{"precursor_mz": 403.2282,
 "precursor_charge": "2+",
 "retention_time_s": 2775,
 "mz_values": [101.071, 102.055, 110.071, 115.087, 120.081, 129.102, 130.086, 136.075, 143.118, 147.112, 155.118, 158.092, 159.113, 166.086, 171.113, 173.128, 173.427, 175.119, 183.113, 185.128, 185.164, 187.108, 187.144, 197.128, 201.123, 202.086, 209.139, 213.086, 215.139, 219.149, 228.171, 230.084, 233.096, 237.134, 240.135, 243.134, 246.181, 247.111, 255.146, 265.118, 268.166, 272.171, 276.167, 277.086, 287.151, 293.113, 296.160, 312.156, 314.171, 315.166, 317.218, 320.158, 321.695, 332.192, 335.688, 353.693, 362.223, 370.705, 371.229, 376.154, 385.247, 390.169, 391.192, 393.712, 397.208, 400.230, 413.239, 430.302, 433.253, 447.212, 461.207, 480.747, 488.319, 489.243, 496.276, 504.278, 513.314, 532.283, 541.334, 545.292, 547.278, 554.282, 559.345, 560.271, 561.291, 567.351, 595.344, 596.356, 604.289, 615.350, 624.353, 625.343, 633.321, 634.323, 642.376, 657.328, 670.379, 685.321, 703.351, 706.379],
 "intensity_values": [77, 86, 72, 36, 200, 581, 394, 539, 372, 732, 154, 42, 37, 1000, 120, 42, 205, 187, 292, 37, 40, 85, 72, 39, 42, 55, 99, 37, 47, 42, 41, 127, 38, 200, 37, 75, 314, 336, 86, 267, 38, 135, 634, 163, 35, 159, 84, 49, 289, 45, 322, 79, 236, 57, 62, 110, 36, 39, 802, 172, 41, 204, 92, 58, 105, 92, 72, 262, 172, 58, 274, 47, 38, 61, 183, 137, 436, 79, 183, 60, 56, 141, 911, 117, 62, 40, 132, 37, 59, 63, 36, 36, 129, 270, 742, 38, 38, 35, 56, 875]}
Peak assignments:
- 147.112: y1
- 246.181: y2
- 317.218: y3
- 430.302: y4
- 559.345: y5
- 706.379: y6
- 353.693: y6^2+
- 247.111: b2
- 376.154: b3
- 560.271: b5
- 129.102: y1-H2O
- 130.086: y1-NH3
- 228.171: y2-H2O
- 541.334: y5-H2O
- 321.695: y6-CH4SO^2+
- 183.113: b2-CH4SO
- 312.156: b3-CH4SO
- 496.276: b5-CH4SO
- 595.344: b6-CH4SO
- 532.283: a5
- 371.229: prec-CH4SO^2+
- 296.160: int. ELA-H2O
- 314.171: int. ELA
- 390.169: int. M(ox)EL
- 413.239: int. ELAV
- 461.207: int. M(ox)ELA
- 102.055: immonium E
Putative peptide: VM(ox)ELAVK (99%)
Chemical formula: C35H64N8O11S
Mass error: +0.4 ppm
Explained intensity: 47%
Bonds covered: 6 of 6
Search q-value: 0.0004
From protein: Large ribosomal subunit protein uL13 (rplM, A0A3E2V8N2)
Protein's organism: Enterocloster citroniae
Observed mass: 804.442 Da

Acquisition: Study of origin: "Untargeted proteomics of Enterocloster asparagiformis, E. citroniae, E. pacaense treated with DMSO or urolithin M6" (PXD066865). Conditions of this sample: material: cell lysate; treatment: vehicle (DMSO); time: 4 h. The protease used was trypsin. The data come from Orbitrap Fusion.